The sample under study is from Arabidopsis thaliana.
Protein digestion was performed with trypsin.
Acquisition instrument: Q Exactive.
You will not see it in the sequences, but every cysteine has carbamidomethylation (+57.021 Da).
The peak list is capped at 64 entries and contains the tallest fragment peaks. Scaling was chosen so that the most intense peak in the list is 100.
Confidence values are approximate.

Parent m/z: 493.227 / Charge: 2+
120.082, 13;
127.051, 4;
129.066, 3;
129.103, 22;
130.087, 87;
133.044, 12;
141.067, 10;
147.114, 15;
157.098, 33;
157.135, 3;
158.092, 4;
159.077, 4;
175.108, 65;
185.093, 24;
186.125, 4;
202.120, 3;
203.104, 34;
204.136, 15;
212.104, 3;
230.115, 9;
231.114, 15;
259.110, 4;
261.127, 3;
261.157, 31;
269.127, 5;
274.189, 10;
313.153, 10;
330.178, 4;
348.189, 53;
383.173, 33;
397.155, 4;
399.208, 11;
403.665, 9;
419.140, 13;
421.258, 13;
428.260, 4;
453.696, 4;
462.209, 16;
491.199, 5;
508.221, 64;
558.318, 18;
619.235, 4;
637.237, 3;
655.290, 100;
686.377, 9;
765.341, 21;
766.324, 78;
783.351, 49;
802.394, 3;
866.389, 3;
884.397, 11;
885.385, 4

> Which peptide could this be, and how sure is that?
TTQFCSGGK
Conf.: firm

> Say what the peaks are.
{"imm. F": 120.082, "y1-H2O": 129.103, "y1-NH3": 130.087, "imm. C(cam)": 133.044, "y1": 147.114, "a2": 175.108, "b2-H2O": 185.093, "y2-H2O": 186.125, "TQ-CO internal": 202.120, "b2": 203.104, "y2": 204.136, "TQ-H2O internal": 212.104, "TQ internal": 230.115, "y3": 261.157, "b3-H2O": 313.153, "y4-H2O": 330.178, "y4": 348.189, "y7-H2O++": 383.173, "y5-NH3": 491.199, "y5": 508.221, "y6": 655.290, "y7-H2O": 765.341, "y7-NH3": 766.324, "y7": 783.351, "y8-H2O": 866.389, "y8": 884.397}